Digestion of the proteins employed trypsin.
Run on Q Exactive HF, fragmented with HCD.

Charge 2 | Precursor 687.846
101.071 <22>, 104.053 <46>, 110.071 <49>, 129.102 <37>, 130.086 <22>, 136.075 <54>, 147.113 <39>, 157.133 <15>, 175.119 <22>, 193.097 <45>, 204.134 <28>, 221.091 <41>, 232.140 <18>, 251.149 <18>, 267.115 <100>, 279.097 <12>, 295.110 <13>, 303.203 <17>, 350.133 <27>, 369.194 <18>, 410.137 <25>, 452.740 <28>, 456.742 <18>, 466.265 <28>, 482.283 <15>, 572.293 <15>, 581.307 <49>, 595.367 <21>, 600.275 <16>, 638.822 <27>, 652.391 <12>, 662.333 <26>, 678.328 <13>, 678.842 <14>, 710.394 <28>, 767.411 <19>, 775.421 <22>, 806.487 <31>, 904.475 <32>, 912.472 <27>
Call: GYEIHISDEALK, probability 0.99
Chemical formula: C61H95N15O21
Calculated mass: 1373.6827 Da
Cleavages seen: 6 of 11
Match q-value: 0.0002
Precursor neutral mass: 1373.677 Da
Residues whose order the peaks leave open: G1-Y2, S7-L11
Ion assignments:
ion	m/z
Imm-H	110.071
y1-H2O	129.102
y1-NH3	130.086
Imm-Y	136.075
y1	147.113
a2	193.097
b2	221.091
b3	350.133
y8^2+	456.742
b5	600.275
y6	662.333
parent-H2O^2+	678.842
y7	775.421
y8	912.472